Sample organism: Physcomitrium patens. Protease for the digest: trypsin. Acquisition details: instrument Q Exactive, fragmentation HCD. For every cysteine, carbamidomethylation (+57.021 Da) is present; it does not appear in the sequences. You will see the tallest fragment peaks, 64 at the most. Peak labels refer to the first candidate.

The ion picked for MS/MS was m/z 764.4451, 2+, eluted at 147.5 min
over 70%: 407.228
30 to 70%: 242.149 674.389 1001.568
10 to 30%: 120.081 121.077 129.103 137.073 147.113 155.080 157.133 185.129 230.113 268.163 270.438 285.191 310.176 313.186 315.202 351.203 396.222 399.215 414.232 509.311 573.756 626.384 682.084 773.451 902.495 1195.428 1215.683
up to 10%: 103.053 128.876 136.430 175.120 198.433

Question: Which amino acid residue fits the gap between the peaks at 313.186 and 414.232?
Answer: Measured gap 101.046 versus residue mass 101.048: a match to threonine (T).

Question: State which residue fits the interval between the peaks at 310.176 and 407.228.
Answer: The gap comes to 97.052. The residue that fits is proline (P), residue mass 97.053.

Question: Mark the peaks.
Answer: 147.11 y1; 310.18 y2; 407.23 y3; 674.39 y6; 773.45 y7; 902.50 y8; 1001.57 y9; 1215.68 y11; 185.13 b2; 242.15 b3; 313.19 b4; 414.23 b5; 626.38 b7; 129.10 y1-H2O; 396.22 b5-H2O; 509.31 b6-H2O; 157.13 a2; 285.19 a4; 230.11 int. GAT; 268.16 int. VPA

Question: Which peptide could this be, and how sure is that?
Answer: LAGATLVEVPAVPYK (0.99)

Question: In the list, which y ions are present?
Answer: y1, y2, y3, y6, y7, y8, y9 and y11.

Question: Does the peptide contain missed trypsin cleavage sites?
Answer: No, none.

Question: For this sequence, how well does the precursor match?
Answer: The calculated m/z comes out at 764.4427, for an error of +3.2 ppm.